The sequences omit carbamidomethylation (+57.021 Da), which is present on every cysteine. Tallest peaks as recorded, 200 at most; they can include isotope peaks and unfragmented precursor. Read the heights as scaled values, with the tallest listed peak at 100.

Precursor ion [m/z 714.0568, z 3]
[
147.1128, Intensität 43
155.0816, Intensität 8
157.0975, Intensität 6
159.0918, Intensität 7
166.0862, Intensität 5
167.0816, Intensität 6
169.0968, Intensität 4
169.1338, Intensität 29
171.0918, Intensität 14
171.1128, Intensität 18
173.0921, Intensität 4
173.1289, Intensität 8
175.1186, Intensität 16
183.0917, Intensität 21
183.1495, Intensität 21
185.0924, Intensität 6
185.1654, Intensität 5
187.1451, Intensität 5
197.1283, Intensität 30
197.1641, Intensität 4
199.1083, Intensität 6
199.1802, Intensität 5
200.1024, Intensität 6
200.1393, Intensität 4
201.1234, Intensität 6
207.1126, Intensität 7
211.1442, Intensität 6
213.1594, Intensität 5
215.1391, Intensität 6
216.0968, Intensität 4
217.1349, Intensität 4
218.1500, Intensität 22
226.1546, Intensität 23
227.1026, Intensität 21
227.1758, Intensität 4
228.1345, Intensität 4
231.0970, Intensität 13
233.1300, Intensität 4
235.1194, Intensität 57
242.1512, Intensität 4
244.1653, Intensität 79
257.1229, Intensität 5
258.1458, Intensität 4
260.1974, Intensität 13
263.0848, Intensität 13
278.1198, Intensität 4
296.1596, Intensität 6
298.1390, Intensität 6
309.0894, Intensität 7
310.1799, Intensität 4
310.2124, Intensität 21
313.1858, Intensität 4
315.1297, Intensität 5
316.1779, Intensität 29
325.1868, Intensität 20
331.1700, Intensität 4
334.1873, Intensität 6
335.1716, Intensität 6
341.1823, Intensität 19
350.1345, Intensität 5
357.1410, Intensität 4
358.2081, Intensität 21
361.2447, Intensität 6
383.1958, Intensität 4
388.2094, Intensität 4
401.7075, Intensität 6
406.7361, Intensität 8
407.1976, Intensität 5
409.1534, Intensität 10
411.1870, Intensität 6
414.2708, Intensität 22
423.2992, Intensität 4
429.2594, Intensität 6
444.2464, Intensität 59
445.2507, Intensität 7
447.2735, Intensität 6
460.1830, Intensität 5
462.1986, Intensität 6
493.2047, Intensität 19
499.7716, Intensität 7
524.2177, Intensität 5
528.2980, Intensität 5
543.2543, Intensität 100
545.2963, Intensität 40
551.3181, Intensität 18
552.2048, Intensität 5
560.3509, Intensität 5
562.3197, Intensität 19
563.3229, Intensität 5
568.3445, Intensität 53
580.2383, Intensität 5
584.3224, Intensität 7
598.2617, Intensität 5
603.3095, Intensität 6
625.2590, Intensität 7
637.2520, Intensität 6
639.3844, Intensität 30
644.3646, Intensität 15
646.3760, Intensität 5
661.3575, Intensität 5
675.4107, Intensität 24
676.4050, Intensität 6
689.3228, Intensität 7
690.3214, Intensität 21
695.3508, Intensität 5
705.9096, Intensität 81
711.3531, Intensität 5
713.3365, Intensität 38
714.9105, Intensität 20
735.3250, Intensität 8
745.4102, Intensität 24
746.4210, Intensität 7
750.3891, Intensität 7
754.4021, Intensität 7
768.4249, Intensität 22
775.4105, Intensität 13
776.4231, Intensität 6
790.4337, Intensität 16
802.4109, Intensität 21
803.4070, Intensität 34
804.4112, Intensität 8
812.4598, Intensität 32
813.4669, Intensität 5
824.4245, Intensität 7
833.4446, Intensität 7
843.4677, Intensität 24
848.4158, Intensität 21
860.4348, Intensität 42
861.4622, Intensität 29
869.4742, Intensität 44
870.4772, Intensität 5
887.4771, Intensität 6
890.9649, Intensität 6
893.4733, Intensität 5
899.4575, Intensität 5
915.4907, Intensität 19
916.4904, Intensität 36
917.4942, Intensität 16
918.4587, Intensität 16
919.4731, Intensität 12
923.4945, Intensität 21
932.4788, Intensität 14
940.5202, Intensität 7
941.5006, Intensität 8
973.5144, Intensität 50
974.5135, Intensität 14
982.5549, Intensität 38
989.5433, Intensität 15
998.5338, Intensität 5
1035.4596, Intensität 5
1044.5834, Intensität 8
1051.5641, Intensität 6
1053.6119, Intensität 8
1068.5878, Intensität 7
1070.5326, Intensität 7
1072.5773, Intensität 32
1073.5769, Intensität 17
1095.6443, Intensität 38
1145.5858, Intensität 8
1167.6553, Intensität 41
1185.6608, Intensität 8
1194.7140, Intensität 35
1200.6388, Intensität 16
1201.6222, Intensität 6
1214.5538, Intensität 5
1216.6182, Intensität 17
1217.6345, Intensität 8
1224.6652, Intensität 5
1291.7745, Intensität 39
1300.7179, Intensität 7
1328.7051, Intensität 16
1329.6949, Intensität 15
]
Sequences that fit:
  FEREQLLGVQQHLSNTLK, probability 99%
Mods: none
Elemental formula: C94H154N28O29
Error: +2.3 ppm
Protein match: Cytospin-A (Specc1l, Q2KN98)
Protein positions: 505-522
Protein's organism: Mus musculus
What each peak is: 147.1128 = y1; 260.1974 = y2; 361.2447 = y3; 562.3197 = y5; 675.4107 = y6; 812.4598 = y7; 406.7361 = y7++; 940.5202 = y8; 1068.5878 = y9; 1167.6553 = y10; 584.3224 = y10++; 1224.6652 = y11; 690.3214 = b5; 803.4070 = b6; 916.4904 = b7; 973.5144 = b8; 1072.5773 = b9; 1200.6388 = b10; 1328.7051 = b11; 833.4446 = b14++; 545.2963 = y5-NH3; 923.4945 = y8-NH3; 1051.5641 = y9-NH3; 899.4575 = b7-NH3; 824.4245 = b14-H2O++; 932.4788 = b16-NH3++; 775.4105 = a6; 1044.5834 = a9; 543.2543 = int. EREQ; 563.3229 = y5 iso1; 804.4112 = b6 iso1; 813.4669 = y7 iso1; 917.4942 = b7 iso1; 974.5135 = b8 iso1; 1073.5769 = b9 iso1

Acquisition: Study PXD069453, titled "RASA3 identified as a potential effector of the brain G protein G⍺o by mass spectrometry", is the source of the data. Source species: Mus musculus. Protease for the digest: trypsin. Data were collected on Q Exactive Plus.